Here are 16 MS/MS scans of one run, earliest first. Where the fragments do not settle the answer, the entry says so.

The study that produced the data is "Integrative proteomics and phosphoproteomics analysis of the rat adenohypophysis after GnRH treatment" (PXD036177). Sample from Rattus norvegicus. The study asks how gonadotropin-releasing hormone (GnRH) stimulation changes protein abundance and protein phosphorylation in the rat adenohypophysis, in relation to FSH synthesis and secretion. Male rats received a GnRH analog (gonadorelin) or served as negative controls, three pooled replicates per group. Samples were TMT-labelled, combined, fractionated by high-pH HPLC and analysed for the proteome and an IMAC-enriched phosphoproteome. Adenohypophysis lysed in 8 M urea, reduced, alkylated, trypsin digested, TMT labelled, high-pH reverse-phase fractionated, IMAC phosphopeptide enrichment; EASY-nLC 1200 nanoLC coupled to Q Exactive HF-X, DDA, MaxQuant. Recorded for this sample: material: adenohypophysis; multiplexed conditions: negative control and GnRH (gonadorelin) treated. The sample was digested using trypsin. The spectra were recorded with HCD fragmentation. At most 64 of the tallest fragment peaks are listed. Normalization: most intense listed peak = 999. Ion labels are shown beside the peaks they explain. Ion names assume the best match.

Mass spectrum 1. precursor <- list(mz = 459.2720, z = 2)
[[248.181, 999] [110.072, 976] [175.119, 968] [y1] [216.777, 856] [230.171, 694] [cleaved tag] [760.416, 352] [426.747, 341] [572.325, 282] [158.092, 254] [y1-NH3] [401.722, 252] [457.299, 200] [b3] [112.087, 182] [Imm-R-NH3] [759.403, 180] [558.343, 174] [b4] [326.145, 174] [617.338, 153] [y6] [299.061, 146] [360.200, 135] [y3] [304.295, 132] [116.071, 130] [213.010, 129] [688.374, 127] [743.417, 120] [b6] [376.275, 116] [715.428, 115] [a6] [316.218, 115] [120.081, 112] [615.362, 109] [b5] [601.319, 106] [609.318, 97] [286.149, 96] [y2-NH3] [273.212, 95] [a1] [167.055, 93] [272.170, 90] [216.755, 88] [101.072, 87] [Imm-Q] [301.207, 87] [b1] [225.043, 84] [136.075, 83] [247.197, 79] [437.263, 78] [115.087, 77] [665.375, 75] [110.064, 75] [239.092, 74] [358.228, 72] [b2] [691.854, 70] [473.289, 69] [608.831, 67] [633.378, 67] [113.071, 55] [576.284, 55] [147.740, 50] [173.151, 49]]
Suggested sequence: (tmt)-AGVTGQR (almost certain, 98%)
Source protein: Laminin subunit alpha-5 (Lama5, F1MAN8) | Protein positions: 2045-2051 | Residues the ladder does not order: none

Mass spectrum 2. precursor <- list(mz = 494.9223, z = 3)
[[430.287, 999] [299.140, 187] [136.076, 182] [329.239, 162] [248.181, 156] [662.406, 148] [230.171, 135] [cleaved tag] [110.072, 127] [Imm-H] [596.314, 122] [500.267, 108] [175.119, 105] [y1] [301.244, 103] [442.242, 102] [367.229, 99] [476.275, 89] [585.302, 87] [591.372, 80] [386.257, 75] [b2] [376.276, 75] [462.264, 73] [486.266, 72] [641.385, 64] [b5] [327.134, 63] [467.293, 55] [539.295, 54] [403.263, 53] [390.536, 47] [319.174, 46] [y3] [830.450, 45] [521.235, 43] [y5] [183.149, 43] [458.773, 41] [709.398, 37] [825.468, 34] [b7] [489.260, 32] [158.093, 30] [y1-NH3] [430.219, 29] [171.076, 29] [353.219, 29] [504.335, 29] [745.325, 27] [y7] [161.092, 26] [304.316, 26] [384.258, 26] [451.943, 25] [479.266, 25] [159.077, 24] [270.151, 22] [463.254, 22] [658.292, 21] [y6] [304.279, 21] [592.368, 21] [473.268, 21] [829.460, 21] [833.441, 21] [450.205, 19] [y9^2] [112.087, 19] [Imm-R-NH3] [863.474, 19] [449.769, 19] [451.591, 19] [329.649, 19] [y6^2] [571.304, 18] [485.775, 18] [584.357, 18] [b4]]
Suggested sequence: (tmt)-GVPTGPSHSDSGR (highly likely, 90%)
Source protein: Leucine zipper putative tumor suppressor 2 (Lzts2, Q3LUD4) | Protein positions: 263-275 | Residues the ladder does not order: G1-V2, P3-T4, S9-D10, S11-G12

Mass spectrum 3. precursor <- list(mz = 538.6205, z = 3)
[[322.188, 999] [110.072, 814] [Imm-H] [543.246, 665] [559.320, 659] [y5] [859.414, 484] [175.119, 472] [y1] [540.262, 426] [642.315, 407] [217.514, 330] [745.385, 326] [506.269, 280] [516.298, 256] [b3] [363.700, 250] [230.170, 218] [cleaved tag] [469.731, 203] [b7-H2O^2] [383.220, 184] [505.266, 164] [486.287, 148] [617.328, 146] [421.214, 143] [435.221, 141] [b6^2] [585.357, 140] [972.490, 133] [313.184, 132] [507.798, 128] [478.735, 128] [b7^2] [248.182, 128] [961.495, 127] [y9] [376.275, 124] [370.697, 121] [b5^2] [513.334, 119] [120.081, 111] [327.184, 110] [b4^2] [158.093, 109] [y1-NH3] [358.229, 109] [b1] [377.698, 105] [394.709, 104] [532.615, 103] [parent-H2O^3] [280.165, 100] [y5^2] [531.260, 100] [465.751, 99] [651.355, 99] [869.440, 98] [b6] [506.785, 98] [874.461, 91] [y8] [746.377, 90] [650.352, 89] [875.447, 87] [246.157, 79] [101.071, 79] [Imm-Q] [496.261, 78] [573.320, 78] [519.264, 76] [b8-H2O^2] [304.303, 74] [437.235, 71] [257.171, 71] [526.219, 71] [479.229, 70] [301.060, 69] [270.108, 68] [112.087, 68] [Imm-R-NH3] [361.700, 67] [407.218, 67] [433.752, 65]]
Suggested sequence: (tmt)-QASHSESVPISSR (almost certain, 99%)
Source protein: Centromere protein C (Cenpc, E9PSW8) | Protein positions: 70-82 | Residues the ladder does not order: A2-S3, P9-S12
Likely interfering peptide: (tmt)-QQSGDNLVC(cam)HAR (3+), giving y2 246.157, b2 486.287, y4 543.246, b3 573.320, y5 642.315, b6 859.414, b7 972.490

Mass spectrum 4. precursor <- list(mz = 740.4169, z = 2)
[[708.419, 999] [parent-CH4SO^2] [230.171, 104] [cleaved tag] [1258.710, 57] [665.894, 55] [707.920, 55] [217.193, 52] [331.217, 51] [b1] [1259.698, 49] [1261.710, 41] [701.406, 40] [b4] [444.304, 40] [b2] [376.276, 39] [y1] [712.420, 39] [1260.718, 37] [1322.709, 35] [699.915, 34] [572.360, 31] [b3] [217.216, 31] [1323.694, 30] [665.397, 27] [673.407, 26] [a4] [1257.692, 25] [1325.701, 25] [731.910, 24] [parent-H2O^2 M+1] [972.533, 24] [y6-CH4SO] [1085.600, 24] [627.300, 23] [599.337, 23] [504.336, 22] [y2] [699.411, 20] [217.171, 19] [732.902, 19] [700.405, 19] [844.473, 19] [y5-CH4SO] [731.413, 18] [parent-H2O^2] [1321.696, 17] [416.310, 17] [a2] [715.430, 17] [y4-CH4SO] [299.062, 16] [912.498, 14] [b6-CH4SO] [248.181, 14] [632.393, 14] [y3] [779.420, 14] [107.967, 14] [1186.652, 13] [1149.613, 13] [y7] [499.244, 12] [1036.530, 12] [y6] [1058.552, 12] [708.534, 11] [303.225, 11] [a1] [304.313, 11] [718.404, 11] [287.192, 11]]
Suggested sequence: (tmt)-TIQEM(ox)QQK(tmt) (highly likely, 90%)
Residues the ladder does not order: none

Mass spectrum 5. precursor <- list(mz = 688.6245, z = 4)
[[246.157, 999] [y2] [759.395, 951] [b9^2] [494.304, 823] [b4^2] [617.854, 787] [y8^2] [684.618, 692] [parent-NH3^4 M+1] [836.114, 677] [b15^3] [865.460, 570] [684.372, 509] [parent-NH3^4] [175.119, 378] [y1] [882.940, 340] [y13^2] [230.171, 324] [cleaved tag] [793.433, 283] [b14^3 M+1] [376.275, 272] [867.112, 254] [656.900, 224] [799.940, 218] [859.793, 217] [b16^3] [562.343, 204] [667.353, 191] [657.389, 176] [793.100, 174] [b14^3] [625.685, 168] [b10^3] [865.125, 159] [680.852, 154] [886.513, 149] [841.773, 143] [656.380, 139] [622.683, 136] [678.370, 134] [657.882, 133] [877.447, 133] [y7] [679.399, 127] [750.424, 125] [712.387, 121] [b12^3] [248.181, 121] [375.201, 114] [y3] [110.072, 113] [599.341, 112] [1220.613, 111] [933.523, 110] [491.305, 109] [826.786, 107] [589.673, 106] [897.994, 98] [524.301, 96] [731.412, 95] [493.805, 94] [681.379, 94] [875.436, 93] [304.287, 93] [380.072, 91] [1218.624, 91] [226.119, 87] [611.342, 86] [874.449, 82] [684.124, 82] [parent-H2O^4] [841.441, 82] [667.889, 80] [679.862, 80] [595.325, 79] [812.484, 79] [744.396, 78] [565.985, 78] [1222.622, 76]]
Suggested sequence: (tmt)-K(tmt)REDC(cam)SPADK(tmt)PYIEEAR (highly likely, 90%)
Source protein: Carboxymethylenebutenolidase homolog (Cmbl, Q7TP52) | Protein positions: 218-234 | Residues the ladder does not order: K1-D4, C5-D9, P11-Y12, I13-E14

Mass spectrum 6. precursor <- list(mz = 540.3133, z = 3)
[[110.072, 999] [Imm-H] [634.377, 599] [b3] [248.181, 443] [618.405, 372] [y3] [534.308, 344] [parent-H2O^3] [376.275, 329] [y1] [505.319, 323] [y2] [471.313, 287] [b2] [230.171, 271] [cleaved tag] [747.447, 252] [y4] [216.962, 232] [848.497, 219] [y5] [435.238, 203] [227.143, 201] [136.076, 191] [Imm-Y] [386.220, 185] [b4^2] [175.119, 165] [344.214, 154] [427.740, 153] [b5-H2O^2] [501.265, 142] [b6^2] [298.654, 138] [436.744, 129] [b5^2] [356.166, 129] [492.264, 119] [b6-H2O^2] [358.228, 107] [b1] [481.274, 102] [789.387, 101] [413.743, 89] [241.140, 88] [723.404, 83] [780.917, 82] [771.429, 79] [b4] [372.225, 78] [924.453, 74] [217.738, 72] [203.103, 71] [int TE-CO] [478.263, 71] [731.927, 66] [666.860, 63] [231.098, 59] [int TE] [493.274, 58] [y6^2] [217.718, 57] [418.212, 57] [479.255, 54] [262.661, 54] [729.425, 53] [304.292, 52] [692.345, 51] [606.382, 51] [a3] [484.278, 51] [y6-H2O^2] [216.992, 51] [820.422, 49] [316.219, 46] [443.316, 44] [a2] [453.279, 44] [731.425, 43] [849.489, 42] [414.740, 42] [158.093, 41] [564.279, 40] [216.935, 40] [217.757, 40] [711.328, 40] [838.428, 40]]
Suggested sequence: (tmt)-QIYHTELEK(tmt) (almost certain, 99%)
Residues the ladder does not order: none

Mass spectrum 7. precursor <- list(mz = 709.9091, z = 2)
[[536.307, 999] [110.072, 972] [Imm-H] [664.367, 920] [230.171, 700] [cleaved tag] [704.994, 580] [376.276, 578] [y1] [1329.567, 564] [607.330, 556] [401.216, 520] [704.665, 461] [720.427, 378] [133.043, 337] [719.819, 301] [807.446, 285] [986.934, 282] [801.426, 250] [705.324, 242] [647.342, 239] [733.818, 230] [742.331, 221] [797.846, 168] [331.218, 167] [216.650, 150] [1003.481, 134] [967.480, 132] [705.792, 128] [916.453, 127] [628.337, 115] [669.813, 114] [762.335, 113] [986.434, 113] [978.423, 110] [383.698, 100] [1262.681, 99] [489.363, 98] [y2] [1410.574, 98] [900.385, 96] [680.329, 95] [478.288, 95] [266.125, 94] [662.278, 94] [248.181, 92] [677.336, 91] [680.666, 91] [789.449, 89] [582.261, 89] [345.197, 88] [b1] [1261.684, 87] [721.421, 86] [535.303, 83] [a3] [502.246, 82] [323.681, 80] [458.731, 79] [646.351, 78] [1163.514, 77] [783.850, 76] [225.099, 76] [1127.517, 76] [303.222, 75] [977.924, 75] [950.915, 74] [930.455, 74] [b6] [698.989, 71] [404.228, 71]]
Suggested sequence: (tmt)-DFAETHIK(tmt) (highly likely, 90%)
Source protein: Leucine-rich PPR motif-containing protein, mitochondrial (Lrpprc, Q5SGE0) | Protein positions: 1090-1097 | Residues the ladder does not order: F2-H6
Likely interfering peptide: (tmt)-TFEISC(cam)C(cam)SDHQC(cam)K(tmt) (3+), giving b2 478.288, y2 536.307, b3 607.330, y3 664.367, y4 801.426, b5 807.446, y5 916.453, b6 967.480, y6 1003.481, y7 1163.514, b9 1329.567, y9 1410.574

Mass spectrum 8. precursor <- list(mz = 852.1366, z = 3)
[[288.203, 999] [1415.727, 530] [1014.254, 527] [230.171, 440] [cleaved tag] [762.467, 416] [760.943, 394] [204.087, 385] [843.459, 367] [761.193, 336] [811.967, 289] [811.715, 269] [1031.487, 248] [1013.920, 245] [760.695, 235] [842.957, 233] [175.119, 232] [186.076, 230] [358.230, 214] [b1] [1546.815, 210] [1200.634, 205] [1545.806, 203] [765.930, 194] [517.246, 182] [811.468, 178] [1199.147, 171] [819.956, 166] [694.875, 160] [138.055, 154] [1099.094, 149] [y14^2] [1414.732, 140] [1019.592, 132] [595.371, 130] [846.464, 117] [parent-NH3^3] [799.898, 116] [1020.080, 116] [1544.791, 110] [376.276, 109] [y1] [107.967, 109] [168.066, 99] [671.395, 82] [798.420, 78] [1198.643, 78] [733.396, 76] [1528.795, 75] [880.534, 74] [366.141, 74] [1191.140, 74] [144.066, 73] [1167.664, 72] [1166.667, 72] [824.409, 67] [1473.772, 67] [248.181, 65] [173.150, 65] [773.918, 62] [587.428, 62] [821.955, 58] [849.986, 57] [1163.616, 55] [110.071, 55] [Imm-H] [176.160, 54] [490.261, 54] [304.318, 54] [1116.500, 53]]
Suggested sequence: (tmt)-QPPK(tmt)PPQIHYC(cam)DVC(cam)K(tmt) (about even, 60%)

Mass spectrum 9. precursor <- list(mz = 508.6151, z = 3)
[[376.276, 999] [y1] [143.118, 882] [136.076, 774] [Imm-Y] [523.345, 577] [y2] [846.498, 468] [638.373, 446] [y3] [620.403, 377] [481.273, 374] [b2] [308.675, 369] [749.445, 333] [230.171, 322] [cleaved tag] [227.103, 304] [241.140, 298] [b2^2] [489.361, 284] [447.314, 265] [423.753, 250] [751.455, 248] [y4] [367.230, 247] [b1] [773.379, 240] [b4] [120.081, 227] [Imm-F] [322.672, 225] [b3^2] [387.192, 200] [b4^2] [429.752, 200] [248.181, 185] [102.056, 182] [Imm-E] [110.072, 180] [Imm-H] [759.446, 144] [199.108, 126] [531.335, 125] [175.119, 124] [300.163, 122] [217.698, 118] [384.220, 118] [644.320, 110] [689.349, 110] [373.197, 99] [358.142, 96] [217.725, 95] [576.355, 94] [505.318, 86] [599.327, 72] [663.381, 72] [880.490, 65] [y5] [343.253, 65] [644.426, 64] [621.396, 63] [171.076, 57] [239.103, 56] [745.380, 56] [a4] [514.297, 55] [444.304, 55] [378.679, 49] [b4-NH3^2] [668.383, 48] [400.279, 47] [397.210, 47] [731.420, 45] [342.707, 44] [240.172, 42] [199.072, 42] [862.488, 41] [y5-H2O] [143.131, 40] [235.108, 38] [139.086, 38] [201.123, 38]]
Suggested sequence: (tmt)-HNYELDFK(tmt) (almost certain, 99%)
Source protein: Protein mono-ADP-ribosyltransferase PARP12 (Parp12, A6IET7) | Protein positions: 439-446 | Residues the ladder does not order: none

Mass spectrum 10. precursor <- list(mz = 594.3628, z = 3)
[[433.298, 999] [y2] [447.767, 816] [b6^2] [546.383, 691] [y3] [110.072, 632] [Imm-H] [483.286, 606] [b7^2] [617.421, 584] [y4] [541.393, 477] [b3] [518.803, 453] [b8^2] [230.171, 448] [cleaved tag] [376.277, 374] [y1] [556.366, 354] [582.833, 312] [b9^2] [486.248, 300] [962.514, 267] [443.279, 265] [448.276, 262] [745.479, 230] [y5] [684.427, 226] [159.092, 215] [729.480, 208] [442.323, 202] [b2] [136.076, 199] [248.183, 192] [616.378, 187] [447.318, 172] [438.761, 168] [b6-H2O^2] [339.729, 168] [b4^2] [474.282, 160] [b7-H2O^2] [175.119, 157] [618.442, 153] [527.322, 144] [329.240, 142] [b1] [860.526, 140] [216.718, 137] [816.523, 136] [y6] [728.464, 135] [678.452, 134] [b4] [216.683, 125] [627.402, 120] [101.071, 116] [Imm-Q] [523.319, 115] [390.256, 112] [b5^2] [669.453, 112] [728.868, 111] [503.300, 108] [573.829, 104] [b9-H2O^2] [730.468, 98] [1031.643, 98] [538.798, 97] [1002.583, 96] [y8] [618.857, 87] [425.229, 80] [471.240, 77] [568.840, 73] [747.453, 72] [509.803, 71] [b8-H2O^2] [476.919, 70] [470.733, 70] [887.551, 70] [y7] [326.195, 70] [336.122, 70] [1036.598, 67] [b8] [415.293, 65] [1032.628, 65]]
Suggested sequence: (tmt)-VLVHTDAAQALGK(tmt) (almost certain, 99%)
Source protein: Selenocysteine lyase (Scly, Q68FT9) | Protein positions: 216-228 | Residues the ladder does not order: none

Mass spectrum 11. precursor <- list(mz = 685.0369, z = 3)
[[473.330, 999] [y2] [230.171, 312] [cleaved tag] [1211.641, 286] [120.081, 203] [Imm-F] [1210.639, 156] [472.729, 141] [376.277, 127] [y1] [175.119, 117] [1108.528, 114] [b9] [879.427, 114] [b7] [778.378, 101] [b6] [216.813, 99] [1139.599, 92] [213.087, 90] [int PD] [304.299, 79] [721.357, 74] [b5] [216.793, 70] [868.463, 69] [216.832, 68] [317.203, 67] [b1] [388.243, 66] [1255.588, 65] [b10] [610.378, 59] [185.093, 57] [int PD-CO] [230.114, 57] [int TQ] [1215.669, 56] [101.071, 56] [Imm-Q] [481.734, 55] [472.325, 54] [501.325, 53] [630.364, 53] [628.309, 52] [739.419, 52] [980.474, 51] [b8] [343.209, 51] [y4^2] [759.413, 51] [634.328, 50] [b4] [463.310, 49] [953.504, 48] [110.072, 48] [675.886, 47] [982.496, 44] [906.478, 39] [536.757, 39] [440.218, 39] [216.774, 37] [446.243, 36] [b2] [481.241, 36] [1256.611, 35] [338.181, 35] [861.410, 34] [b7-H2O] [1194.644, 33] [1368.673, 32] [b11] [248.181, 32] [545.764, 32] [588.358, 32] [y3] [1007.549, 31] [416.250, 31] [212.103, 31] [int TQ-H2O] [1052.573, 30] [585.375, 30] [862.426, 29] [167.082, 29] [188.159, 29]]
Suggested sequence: (tmt)-SESTSGTTQFIPDPK(tmt) (almost certain, 99%)
Residues the ladder does not order: S3-T4
Likely interfering peptide: (tmt)-SALEEFSK(tmt) (2+), giving b2 388.243, y2 463.310, b3 501.325, y3 610.378, b4 630.364, y4 739.419, b5 759.413, y5 868.463, b6 906.478

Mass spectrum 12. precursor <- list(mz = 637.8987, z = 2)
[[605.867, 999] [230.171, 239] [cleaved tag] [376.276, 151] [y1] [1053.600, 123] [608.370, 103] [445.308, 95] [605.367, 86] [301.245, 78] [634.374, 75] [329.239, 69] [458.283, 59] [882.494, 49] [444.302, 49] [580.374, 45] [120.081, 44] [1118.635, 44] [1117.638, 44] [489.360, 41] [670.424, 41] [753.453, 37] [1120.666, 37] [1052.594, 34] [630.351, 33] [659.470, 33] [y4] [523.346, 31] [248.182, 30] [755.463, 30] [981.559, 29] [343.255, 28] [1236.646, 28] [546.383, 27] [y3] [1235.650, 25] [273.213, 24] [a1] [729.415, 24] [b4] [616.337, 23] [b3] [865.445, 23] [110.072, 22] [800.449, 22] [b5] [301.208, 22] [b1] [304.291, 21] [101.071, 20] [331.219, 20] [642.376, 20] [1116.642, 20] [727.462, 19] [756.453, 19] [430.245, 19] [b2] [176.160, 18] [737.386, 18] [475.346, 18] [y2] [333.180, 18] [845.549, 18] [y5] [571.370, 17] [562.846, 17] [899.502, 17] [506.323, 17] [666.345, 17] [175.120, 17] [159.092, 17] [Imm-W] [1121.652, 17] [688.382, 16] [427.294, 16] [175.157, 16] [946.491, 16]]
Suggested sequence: (tmt)-AEWLAVK(tmt) (highly likely, 90%)
Source protein: Soluble calcium-activated nucleotidase 1 (Cant1, Q8K4Y7) | Protein positions: 216-222 | Residues the ladder does not order: none

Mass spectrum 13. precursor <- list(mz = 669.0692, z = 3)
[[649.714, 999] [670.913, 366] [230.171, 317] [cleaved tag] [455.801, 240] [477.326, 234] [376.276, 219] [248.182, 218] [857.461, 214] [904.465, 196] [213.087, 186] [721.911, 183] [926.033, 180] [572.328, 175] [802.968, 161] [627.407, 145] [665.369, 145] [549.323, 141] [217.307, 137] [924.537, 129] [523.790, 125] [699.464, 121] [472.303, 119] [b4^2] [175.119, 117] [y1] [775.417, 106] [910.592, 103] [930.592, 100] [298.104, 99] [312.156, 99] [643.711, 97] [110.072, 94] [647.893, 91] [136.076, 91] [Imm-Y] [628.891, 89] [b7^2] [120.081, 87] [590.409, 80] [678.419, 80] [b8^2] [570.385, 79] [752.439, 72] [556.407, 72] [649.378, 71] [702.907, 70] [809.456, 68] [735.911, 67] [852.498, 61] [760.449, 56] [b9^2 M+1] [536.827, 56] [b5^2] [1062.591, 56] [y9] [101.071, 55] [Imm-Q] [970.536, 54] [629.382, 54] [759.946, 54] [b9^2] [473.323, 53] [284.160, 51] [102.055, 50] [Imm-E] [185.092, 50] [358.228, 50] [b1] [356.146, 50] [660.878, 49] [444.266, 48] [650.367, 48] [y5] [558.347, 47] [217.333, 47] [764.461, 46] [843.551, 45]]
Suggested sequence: (tmt)-QLK(tmt)DEAIVYLAQR (highly likely, 90%)
Source protein: F-box/LRR-repeat protein 15 (Fbxl15, D4ABB4) | Protein positions: 178-190 | Residues the ladder does not order: L2-D4, A6-I7, L10-Q12

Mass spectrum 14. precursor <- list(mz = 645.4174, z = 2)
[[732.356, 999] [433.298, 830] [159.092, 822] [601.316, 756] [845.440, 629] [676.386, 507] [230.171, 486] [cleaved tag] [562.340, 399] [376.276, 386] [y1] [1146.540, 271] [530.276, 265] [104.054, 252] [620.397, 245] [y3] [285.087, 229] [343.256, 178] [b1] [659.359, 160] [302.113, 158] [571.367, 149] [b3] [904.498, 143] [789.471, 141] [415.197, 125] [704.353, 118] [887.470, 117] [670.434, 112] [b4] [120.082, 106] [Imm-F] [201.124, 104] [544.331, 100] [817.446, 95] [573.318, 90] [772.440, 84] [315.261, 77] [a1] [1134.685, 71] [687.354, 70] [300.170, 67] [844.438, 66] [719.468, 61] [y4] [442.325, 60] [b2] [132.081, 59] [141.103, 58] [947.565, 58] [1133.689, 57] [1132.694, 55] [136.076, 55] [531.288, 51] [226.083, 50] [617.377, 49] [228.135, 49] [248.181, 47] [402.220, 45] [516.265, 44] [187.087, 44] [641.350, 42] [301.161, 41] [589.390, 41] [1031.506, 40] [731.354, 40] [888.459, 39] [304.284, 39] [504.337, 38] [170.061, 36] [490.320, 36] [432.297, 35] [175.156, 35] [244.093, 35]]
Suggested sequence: (tmt)-IVEVPFK(tmt) (highly likely, 90%)
Source protein: GMP reductase (Gmpr2, A0A0G2JX25) | Protein positions: 292-298 | Residues the ladder does not order: P5-F6
Likely interfering peptide: (tmt)-DGQAMLWDLNEGK(tmt) (3+), giving b2 402.220, y2 433.298, b3 530.276, y3 562.340, b4 601.316, y4 676.386, b5 732.356, y5 789.471, b6 845.440, y6 904.498, b8 1146.540

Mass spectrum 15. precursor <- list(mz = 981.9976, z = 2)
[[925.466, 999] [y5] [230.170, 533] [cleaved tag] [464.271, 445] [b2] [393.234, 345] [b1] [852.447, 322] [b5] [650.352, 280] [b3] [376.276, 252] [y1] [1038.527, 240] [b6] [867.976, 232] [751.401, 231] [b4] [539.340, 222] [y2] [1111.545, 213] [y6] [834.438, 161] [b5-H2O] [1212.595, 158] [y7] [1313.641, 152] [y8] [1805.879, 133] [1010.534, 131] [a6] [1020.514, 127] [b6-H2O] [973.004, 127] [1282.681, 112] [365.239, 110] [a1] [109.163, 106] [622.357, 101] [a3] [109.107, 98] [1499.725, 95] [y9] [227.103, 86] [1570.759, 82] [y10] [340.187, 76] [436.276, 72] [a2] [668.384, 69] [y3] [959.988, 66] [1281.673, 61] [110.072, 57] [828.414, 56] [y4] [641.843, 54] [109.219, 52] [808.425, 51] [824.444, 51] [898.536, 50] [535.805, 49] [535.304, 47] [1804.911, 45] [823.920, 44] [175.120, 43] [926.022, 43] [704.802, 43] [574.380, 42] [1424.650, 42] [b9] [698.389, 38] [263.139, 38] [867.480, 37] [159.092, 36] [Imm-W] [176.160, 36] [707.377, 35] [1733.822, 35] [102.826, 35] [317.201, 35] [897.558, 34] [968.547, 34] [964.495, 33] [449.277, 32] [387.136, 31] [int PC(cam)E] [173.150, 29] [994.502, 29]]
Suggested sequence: (tmt)-YAWTTWPC(cam)EYK(tmt) (almost certain, 99%)
Source protein: Sialate O-acetylesterase (Siae, P82450) | Protein positions: 507-517 | Residues the ladder does not order: none

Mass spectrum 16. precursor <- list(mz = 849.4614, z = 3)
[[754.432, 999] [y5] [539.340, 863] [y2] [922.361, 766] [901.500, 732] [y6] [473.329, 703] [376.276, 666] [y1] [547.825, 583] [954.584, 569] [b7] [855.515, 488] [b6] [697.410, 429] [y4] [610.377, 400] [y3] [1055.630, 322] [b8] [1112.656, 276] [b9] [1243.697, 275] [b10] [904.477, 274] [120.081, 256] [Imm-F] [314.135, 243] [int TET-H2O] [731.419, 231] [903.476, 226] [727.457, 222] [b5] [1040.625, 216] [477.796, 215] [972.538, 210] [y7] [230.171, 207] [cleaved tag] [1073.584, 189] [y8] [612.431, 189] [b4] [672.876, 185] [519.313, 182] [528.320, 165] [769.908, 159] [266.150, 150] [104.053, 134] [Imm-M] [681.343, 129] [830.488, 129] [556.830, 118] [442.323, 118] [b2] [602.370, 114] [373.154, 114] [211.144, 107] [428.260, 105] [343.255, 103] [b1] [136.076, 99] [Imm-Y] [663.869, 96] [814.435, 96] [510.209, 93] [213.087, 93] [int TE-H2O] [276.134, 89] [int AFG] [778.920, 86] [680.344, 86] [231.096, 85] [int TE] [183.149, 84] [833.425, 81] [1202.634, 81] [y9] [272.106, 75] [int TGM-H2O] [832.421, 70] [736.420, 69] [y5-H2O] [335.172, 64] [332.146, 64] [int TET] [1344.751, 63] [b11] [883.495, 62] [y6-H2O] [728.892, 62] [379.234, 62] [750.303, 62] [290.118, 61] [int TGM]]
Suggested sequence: (tmt)-IVGLDQVTGMTETAFGSAYK(tmt) (almost certain, 99%)
Source protein: Myosin-10 (Myh10, Q9JLT0) | Protein positions: 625-644 | Residues the ladder does not order: G3-L4